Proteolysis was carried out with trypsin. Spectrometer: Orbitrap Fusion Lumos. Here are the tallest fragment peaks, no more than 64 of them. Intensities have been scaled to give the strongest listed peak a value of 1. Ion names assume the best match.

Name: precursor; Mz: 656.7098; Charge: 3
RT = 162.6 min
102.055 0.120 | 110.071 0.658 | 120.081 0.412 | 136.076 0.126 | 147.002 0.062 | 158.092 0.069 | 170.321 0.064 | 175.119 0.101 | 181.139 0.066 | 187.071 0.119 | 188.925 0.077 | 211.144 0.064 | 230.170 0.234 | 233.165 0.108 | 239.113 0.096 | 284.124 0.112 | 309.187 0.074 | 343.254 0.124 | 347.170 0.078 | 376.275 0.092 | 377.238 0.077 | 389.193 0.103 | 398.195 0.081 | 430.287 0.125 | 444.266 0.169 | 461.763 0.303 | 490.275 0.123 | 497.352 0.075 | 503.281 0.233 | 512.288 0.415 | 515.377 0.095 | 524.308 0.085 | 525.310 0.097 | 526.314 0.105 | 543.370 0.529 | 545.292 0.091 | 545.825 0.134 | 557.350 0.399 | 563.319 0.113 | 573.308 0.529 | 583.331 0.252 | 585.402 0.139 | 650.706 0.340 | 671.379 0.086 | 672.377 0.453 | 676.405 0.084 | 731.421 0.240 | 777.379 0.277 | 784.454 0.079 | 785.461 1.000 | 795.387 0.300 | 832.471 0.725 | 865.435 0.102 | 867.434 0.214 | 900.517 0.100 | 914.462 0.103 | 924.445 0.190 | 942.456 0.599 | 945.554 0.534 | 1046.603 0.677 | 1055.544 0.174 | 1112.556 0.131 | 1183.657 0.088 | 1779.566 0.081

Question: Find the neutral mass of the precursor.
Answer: Multiplying (m/z − 1.00728) by 3 gives a neutral mass of 1967.108 Da.

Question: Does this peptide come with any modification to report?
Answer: Yes, modified as follows: a TMT 6/10/11-plex tag on the N-terminus.

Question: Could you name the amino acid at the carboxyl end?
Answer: Residue: arginine (R).

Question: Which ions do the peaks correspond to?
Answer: y1 +R (175.12); y7 (731.42); y8 +T (832.47); y9 +L (945.55); y10 +T (1046.60); y11 +H (1183.66); b1 +[+229.1629]-I (343.25); b3 +DD (573.31); b4 +V (672.38); b5 +L (785.46); b6(2+) +H (461.76); b7(2+) +T (512.29); y1-NH3 (158.09); y11-H2O(2+) (583.33); b7-H2O(2+) (503.28); a2 (430.29); prec-H2O(3+) (650.71); internal HT (239.11); imm H (110.07); tag ion (230.17)

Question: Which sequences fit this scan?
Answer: [+229.1629]-IDDVLHTLTGAMALLR
ID confidence: 99%
Not ruled out: none

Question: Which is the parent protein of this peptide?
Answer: Afadin, adherens junction formation factor (AFDN, A0ABI7ZT48), residues 723 to 738.